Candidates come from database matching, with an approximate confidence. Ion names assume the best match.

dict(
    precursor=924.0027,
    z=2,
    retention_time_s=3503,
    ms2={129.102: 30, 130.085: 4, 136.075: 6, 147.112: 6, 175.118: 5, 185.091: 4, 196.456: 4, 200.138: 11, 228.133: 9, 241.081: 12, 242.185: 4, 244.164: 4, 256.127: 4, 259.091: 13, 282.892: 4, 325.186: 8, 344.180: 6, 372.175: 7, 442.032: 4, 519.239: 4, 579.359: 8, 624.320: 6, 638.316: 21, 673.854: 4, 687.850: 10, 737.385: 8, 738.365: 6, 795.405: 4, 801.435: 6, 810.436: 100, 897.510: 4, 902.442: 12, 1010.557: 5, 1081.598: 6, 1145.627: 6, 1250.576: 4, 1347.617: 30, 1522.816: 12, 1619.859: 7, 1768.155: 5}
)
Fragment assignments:
y1 +K 147.11
y5 579.36
y10 1010.56
y11 +A 1081.60
y16 1522.82
y17 +P 1619.86
y17²⁺ 810.44
b2 +NL 228.13
b3 +P 325.19
y1-H2O 129.10
y1-NH3 130.09
y17-H2O²⁺ 801.44
a2 200.14
internal-PS 185.09
What it could be:
1. NLPPSGTVASSGISPHVVK: probable
PTMs: none
Chemical formula: C81H135N23O26
Backbone bonds with an ion: 6 of 18
Source protein: G3BP stress granule assembly factor 2b (G3BP2, A0A671WR87)
Protein positions: 254-272
Organism: Sparus aurata
Precursor neutral mass: 1845.991 Da
Residues the ladder does not order: N1-L2, P4-V8, S10-S14, P15-V18

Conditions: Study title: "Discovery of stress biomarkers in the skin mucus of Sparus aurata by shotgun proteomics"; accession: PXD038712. The sample was obtained from Sparus aurata. Sample details: material: skin mucus; treatment: hypoxia. Cleavage enzyme: trypsin. Instrument = Q Exactive.